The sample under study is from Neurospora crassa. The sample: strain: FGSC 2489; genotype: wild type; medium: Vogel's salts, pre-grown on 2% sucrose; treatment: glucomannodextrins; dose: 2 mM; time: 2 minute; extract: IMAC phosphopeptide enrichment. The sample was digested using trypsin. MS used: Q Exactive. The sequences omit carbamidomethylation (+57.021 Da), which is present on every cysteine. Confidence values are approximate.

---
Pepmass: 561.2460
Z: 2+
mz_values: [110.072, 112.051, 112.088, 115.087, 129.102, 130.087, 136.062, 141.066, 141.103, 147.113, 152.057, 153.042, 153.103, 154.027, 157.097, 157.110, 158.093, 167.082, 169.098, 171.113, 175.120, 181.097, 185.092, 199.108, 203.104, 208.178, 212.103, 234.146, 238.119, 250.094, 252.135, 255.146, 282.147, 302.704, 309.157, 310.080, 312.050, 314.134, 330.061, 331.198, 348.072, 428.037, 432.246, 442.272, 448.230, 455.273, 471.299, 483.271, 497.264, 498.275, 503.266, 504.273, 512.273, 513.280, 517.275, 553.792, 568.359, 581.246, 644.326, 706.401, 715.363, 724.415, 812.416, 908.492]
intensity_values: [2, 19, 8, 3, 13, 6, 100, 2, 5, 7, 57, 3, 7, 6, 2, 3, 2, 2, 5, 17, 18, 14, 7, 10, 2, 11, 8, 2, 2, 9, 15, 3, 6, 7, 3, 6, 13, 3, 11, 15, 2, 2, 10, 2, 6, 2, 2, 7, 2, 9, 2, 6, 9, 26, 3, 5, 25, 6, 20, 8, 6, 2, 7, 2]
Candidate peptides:
1. AGT(+79.97)PAPDTPSK (near certain)
Chemical formula: C44H73N12O20P | Calculated monoisotopic mass: 1120.4802 Da | Precursor mass error: -2.4 ppm | Share of listed intensity explained: 18% | Species: Neurospora crassa | Observed mass: 1120.477 Da
Assigned peaks:
- 129.10: y1-H2O
- 130.09: y1-NH3
- 147.11: y1
- 212.10: b3-H3PO4
- 234.15: y2
- 309.16: b4-H3PO4
- 310.08: b3
- 331.20: y3
- 432.25: y4
- 448.23: y9-H3PO4++
- 644.33: y6
- 715.36: y7
- 812.42: y8